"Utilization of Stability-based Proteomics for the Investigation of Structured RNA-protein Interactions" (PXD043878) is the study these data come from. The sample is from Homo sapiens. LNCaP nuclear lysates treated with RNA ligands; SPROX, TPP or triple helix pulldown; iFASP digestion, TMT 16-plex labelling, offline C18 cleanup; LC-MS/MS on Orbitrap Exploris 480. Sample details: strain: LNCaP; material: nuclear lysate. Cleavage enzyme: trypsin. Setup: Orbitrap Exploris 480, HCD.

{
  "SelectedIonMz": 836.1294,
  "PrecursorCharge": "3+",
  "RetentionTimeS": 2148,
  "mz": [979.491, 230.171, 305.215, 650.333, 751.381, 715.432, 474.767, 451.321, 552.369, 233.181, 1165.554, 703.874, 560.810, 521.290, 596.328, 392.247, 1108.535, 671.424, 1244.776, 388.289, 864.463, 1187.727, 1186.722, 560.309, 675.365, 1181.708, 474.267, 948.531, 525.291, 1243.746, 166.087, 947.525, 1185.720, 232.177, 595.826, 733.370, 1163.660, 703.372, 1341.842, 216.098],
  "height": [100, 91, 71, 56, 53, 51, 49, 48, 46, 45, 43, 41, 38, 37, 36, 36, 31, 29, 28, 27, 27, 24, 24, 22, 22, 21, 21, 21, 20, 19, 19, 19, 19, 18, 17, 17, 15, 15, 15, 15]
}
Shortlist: {"(+304.21)-SEETLDEGPPK(+304.21)YTK(+304.21)": "99%"}
Mods: a TMTpro tag on the N-terminus, a TMTpro tag on K11 and a TMTpro tag on K14
Chemical formula: C93[13C]21H183N19[15N]6O36
Monoisotopic mass: 2505.3784 Da
Precursor error: -4.8 ppm
Matched intensity: 49%
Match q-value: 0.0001
Organism: Homo sapiens
Residues the ladder does not order: P9-K11
Peak labels:
m/z 979.491: b6
m/z 305.215: intact tag
m/z 650.333: b3
m/z 751.381: b4
m/z 715.432: y3
m/z 451.321: y1
m/z 552.369: y2
m/z 1165.554: b8
m/z 521.290: b2
m/z 392.247: b1
m/z 1108.535: b7
m/z 671.424: y6++
m/z 864.463: b5
m/z 733.370: b4-H2O
m/z 1341.842: y6